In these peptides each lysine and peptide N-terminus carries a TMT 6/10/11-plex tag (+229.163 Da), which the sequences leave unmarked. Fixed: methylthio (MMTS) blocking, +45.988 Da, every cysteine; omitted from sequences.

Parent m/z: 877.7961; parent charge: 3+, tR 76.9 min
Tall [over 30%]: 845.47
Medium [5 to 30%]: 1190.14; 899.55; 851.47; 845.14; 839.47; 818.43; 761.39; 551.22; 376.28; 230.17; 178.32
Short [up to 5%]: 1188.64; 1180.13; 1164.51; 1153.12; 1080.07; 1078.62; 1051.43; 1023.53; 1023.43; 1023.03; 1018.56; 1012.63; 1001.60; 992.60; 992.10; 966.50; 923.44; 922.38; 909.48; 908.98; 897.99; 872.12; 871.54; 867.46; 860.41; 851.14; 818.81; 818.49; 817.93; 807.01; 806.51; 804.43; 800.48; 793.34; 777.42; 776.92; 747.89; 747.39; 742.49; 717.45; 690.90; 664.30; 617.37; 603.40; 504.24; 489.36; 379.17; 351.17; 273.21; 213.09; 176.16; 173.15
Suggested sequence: CGDLEEELKIVT[Phospho]NNLK - 0.99
Modifications: phosphorylation on T12
Chemical formula: C102[13C]12H195N23[15N]3O37PS2
Precursor error: -0.2 ppm
Share of listed intensity explained: 40%
Cleavages seen: 14 of 15
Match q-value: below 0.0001
Precursor neutral mass: 2630.366 Da
Assignments: y(1) +K (376.28) | y(2) +L (489.36) | y(3) +N (603.40) | y(4) +N (717.45) | b(1) +C (379.17) | b(3) +GD (551.22) | b(4) +L (664.30) | b(5) +E (793.34) | b(6) +E (922.38) | b(7) +E (1051.43) | b(8) +L (1164.51) | b(9)^2+ +K (761.39) | b(10)^2+ +I (817.93) | b(11)^2+ +V (867.46) | y(5)-H3PO4 (800.48) | y(6)-H3PO4 (899.55) | y(7)-H3PO4 (1012.63) | y(10)-H3PO4^2+ (806.51) | y(13)-H3PO4^2+ (992.10) | b(12)-H3PO4^2+ (908.98) | b(14)-H3PO4^2+ (1023.03) | a(1) (351.17) | a(7) (1023.43) | precursor-H3PO4^3+ (845.14) | precursor-NH3^3+ (872.12) | tag ion (230.17) | y(10)-H3PO4^2+ 13C (807.01) | b(10)^2+ 13C (818.43) | b(12)-H3PO4^2+ 13C (909.48) | y(13)-H3PO4^2+ 13C (992.60) | b(14)-H3PO4^2+ 13C (1023.53)

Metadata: This sample is of Mus musculus origin. The sample: strain: C57BL/6J; material: quadriceps muscle; extract: TiO2 phosphopeptide enrichment (acetyl-lysine flow-through); sex: male; mixed groups: young, aged, aged + Corylin, pooled reference. The peptides come from proteins digested with trypsin. Data acquired on Orbitrap Fusion Lumos.